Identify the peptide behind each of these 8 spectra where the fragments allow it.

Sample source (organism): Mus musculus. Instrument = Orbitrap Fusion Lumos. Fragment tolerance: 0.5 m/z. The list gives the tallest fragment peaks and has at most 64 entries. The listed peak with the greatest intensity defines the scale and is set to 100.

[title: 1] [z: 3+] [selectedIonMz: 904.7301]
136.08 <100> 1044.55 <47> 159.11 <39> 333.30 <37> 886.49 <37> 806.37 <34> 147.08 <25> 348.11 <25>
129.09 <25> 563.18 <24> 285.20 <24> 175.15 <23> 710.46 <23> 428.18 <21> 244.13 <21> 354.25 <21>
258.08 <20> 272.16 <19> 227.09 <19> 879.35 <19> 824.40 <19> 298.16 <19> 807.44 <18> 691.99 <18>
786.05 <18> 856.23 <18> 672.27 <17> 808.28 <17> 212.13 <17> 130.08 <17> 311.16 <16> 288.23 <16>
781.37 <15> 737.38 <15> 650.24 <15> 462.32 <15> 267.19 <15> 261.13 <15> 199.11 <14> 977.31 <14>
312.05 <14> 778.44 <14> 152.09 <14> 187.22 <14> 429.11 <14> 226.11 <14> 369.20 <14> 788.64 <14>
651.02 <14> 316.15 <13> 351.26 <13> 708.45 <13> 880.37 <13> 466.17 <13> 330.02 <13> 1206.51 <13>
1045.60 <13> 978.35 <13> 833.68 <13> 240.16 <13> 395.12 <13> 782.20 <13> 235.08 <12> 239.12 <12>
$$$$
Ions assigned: 129.09 -> a1 or y1-18, 147.08 -> y1, 159.11 -> W immonium, 261.13 -> b4-98^2, 285.20 -> b2, 316.15 -> y2-17, 333.30 -> y2, 354.25 -> b3-98, 462.32 -> y3, 563.18 -> y4, 786.05 -> b14-98^2, 879.35 -> b8-98, 880.37 -> b8-98 13C, 977.31 -> b8, 1044.55 -> y9, 1045.60 -> y9 13C
First choice: RQS[+79.9663]S[+79.9663]TADAPEAQHEPGITITEWK, probability 65%; RQS[+79.9663]ST[+79.9663]ADAPEAQHEPGITITEWK, probability 20%; RQSS[+79.9663]T[+79.9663]ADAPEAQHEPGITITEWK, probability 10%
The site of the modification is ambiguous.
Taxon: Mus musculus

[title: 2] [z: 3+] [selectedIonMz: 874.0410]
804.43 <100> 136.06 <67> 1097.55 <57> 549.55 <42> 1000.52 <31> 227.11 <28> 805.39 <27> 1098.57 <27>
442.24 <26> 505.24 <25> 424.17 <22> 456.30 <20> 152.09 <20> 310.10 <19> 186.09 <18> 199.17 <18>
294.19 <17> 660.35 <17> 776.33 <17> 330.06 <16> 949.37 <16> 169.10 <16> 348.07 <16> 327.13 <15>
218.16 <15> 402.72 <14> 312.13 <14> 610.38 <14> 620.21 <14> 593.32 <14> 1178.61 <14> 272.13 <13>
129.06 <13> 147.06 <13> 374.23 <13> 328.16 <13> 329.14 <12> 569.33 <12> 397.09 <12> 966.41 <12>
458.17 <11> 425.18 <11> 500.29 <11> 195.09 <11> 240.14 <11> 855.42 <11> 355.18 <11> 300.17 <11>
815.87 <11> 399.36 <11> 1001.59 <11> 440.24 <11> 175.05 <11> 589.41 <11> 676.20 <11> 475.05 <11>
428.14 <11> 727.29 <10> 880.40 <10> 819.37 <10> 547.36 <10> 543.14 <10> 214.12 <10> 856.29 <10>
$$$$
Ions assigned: -
First choice: no reliable match

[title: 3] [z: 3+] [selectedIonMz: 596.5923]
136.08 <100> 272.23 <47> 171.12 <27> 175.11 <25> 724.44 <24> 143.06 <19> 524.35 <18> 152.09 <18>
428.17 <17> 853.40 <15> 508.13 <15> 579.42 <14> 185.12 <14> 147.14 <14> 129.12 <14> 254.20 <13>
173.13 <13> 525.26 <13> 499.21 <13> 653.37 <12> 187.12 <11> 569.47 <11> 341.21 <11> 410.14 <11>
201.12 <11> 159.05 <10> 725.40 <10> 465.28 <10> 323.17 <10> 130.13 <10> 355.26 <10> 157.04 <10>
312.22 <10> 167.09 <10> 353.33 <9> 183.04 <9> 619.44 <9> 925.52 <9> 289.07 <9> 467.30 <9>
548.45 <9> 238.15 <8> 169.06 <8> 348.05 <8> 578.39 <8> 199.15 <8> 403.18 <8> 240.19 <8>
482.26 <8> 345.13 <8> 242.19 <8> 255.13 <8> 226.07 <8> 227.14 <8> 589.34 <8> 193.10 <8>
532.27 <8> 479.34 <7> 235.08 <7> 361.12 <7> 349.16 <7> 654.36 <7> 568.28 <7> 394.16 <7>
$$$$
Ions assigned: 136.08 -> Y immonium, 143.06 -> a2, 159.05 -> W immonium, 171.12 -> b2, 175.11 -> y1, 242.19 -> b3, 361.12 -> y2, 524.35 -> y3, 568.28 -> b12^2, 589.34 -> y10-98^2, 653.37 -> y4, 724.44 -> y5, 853.40 -> y6
First choice: VAAPSSS[+79.9663]PSAEAEYWR, probability 60%; VAAPSSSPS[+79.9663]AEAEYWR, probability 30%
The site of the modification is ambiguous.
Taxon: Mus musculus

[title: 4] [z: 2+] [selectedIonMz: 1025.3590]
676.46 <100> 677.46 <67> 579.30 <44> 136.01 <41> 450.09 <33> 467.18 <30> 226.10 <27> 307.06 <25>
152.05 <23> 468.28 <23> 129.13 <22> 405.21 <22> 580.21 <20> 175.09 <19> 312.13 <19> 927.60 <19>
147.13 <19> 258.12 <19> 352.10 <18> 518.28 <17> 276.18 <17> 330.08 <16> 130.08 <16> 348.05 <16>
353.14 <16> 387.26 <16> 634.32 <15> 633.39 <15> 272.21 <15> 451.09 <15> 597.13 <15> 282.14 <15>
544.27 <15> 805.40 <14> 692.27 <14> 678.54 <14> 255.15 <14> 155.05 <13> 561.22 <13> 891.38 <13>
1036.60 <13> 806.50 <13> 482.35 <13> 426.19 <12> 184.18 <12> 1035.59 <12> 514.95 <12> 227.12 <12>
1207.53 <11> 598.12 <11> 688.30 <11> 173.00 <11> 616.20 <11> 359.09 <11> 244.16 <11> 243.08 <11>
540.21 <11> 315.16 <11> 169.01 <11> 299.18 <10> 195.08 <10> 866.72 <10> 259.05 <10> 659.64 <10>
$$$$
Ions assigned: 129.13 -> y1-18, 147.13 -> y1, 169.01 -> b2-18, 258.12 -> y2-18, 276.18 -> y2, 405.21 -> y3, 450.09 -> b4-18, 518.28 -> y4, 633.39 -> y5, 891.38 -> y7, 1207.53 -> y10
First choice: EGS[+79.9663]NDEMSDNEEDLEEK, probability 95%
Mass error: -0.4 ppm | Bonds covered: 7 of 16 | Taxon: Mus musculus

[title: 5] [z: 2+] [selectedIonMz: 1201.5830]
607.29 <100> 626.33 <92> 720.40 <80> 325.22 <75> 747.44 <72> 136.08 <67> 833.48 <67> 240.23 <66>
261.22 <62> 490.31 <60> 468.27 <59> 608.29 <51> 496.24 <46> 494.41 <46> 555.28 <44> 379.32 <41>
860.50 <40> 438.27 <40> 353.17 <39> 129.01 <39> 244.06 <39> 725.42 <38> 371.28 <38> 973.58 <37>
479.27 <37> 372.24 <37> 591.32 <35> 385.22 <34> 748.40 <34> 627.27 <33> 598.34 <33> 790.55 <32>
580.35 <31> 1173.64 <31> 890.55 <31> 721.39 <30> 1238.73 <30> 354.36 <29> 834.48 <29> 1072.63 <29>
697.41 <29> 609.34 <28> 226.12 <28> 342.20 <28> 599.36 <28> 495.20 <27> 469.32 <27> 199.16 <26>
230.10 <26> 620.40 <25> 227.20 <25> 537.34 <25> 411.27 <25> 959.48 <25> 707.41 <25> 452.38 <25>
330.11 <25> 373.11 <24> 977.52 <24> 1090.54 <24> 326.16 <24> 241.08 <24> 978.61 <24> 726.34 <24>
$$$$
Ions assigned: 230.10 -> a3, 240.23 -> b3-18, 261.22 -> y2, 353.17 -> b4-18, 371.28 -> b4, 468.27 -> b5-18, 490.31 -> y4, 555.28 -> b6-98, 626.33 -> b7-98, 627.27 -> b7-98 13C, 725.42 -> b8-98, 726.34 -> b8-98 13C, 747.44 -> y7, 748.40 -> y7 13C, 790.55 -> y14^2, 860.50 -> y8, 973.58 -> y9, 1238.73 -> y11
First choice: GLSLDS[+79.9663]AVPEDHQLLGSLTQNK, probability 75%; GLS[+79.9663]LDSAVPEDHQLLGSLTQNK, probability 25%
The site of the modification is ambiguous.
Taxon: Mus musculus

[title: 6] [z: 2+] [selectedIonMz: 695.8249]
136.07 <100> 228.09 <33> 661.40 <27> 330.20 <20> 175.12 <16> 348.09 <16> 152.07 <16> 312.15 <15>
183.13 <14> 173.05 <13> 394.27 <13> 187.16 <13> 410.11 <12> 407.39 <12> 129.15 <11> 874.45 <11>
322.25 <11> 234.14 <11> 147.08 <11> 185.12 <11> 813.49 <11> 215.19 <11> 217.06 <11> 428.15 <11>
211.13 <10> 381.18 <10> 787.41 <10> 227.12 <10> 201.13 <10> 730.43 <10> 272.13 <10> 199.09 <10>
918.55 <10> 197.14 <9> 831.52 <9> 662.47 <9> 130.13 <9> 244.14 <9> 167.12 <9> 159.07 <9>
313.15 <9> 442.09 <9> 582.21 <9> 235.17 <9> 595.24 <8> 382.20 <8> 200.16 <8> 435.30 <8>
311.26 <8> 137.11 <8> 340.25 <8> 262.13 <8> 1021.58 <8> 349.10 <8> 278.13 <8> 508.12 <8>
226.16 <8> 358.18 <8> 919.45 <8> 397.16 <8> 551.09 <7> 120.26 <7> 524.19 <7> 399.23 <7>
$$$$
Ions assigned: 120.26 -> F immonium, 175.12 -> y1, 211.13 -> b2-17, 228.09 -> b2, 322.25 -> y2, 358.18 -> b3-17, 435.30 -> y3, 661.40 -> y5, 662.47 -> y5 13C, 730.43 -> y6-98 or b6, 831.52 -> y7-98, 918.55 -> y8-98
First choice: LNFSTS[+79.9663]PEIFR, probability 70%; LNFST[+79.9663]SPEIFR, probability 15%; LNFS[+79.9663]TSPEIFR, probability 10%
The site of the modification is ambiguous.
Taxon: Mus musculus

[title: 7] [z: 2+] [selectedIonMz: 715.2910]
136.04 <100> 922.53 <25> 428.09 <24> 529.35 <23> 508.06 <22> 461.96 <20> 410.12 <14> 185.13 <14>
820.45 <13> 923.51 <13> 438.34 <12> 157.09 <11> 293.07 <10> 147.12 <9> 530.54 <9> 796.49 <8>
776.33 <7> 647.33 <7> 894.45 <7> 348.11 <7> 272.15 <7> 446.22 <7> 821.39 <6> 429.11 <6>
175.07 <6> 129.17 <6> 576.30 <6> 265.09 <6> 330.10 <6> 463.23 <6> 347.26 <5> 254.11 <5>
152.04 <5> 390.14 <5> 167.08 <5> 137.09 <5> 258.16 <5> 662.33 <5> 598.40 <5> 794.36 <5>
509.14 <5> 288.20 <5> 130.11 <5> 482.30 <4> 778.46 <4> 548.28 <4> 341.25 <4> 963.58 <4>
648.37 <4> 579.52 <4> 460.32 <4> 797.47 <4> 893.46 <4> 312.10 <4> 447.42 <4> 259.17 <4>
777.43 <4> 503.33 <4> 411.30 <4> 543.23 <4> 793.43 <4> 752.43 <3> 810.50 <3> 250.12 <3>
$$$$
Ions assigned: -
First choice: not identified

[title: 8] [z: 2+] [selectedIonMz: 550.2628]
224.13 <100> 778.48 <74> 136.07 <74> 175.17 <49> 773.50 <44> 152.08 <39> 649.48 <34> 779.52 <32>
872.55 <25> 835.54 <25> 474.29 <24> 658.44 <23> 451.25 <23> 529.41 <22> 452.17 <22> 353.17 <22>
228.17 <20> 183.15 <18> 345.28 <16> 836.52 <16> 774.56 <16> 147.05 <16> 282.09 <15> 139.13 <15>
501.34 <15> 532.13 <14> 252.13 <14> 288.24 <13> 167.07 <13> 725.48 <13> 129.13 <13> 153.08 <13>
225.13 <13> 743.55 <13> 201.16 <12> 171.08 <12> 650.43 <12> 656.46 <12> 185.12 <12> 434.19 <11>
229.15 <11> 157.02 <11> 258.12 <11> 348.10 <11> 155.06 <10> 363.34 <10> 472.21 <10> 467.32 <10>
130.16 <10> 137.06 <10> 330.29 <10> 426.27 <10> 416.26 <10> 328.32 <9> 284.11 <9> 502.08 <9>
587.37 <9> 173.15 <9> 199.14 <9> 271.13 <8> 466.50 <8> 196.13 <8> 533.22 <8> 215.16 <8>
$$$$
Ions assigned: 136.07 -> Y immonium, 167.07 -> b2-98, 175.17 -> y1, 224.13 -> b3-98, 288.24 -> y2, 353.17 -> b4-98, 451.25 -> y3 or b4, 501.34 -> precursor-98^2, 649.48 -> y5, 650.43 -> y5 13C, 778.48 -> y6, 779.52 -> y6 13C, 835.54 -> y7, 836.52 -> y7 13C
First choice: S[+79.9663]PGEVVYLR, probability 99%
Mass error: -0.0 ppm | Bonds covered: 5 of 8 | Taxon: Mus musculus